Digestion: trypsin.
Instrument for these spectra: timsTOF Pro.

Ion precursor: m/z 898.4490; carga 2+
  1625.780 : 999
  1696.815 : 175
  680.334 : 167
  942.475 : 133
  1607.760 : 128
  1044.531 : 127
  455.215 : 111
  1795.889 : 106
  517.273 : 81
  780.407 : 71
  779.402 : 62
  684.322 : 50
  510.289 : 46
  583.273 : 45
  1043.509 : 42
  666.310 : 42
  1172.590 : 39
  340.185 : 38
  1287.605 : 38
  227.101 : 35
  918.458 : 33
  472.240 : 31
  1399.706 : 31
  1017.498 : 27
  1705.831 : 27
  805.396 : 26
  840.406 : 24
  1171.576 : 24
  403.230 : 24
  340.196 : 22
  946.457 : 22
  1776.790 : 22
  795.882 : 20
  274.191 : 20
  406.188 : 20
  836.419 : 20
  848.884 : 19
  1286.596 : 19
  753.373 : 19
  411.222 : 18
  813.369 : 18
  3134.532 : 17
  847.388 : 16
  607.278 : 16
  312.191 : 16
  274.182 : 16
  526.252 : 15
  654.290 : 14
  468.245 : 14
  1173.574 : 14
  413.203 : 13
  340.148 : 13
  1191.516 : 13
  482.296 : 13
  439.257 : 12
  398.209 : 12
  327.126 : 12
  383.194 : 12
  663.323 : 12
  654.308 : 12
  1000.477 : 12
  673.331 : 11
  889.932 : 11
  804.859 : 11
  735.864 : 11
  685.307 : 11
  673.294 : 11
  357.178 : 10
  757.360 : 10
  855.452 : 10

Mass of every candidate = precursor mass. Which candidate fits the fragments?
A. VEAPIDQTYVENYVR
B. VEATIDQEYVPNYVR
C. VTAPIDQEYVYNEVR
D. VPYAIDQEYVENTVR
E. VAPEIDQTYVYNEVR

Answer E: VAPEIDQTYVYNEVR.

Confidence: very high
Annotation:
- 274.191: y_2
- 403.230: y_3
- 517.273: y_4
- 680.334: y_5
- 779.402: y_6
- 942.475: y_7
- 1043.509: y_8
- 1171.576: y_9
- 1286.596: y_10
- 1399.706: y_11
- 1625.780: y_13
- 1696.815: y_14
- 510.289: b_5
- 753.373: b_7
- 1017.498: b_9
- 1607.760: y_13-H2O
- 840.406: y_14-NH3++
- 836.419: b_8-H2O
- 1000.477: b_9-NH3
- 482.296: a_5
- 889.932: p-NH3++
- 1795.889: p
- 227.101: PE internal
- 340.185: PEI internal
- 357.178: IDQ internal
- 411.222: APEI internal
- 455.215: PEID internal
- 583.273: PEIDQ internal
- 684.322: PEIDQT internal